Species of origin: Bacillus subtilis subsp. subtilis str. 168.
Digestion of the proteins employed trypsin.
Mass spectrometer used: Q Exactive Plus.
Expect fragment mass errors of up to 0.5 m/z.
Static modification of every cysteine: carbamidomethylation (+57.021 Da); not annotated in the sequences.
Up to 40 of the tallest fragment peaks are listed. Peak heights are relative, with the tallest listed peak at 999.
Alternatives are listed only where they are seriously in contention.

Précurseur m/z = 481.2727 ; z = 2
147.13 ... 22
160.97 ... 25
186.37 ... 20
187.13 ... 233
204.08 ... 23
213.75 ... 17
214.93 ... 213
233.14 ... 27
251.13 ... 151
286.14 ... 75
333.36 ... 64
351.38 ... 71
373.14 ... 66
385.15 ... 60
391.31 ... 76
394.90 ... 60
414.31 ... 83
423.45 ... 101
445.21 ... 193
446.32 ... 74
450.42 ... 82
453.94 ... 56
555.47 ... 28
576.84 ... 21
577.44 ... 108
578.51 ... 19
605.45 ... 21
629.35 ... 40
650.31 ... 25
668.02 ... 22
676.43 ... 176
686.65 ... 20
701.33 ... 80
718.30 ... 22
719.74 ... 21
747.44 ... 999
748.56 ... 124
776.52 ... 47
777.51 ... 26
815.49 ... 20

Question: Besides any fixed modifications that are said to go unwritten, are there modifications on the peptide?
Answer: Modifications to report: none.

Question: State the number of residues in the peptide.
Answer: Length: 9 residues.

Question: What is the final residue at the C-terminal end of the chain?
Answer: Lysine [K].

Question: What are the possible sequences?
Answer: TLAVMIGEK (99%)

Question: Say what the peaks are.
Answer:
147.13,y1
333.36,y3
577.44,y5
676.43,y6
747.44,y7
286.14,b3
385.15,b4
629.35,b6
815.49,b8
187.13,a2
214.93,b2 or y4-H2O²⁺
578.51,y5 M+1
748.56,y7 M+1

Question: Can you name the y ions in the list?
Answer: y1, y3, y5, y6 and y7.

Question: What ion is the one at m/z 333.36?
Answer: The ion observed at m/z 333.36 is y3. It represents the last 3 residues (GEK), charge 1+.